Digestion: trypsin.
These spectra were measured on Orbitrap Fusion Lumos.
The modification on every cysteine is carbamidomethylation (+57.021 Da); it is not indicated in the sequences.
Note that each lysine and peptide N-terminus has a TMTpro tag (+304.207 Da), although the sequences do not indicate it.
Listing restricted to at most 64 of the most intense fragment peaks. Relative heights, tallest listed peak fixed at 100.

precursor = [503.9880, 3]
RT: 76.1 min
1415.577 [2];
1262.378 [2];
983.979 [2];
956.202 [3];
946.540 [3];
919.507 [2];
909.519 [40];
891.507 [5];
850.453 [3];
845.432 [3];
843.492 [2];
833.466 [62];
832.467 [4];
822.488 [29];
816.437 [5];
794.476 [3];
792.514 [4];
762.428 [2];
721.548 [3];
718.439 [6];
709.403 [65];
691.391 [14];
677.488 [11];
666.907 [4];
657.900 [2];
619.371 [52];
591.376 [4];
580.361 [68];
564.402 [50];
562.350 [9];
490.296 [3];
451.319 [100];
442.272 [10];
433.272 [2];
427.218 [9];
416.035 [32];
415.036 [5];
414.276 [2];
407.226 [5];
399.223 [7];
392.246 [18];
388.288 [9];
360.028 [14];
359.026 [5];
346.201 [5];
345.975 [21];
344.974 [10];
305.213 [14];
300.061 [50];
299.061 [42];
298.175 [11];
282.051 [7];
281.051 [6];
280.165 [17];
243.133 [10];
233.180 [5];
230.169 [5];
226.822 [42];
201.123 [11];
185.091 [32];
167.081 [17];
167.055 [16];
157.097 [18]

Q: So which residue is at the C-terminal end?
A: The residue is lysine (K).

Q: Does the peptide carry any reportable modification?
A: No, there is none to report.

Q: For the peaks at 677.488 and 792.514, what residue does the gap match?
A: Delta = 115.026; match: aspartate (D) (residue mass 115.027).

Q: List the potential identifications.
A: SLNVDILK [99%]

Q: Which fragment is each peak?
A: 451.32 [y1] | 564.40 [y2] | 677.49 [y3] | 792.51 [y4] | 392.25 [b1] | 619.37 [b3] | 718.44 [b4] | 833.47 [b5] | 816.44 [b5-NH3] | 591.38 [a3] | 305.21 [whole tag]

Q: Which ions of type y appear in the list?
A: y1, y2, y3 and y4.

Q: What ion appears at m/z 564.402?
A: Ion: y2. m/z: 564.402. Corresponds to the last 2 residues (LK), charge 1+.

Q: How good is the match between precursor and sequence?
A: We calculate m/z 503.9881, so the error is -0.1 ppm.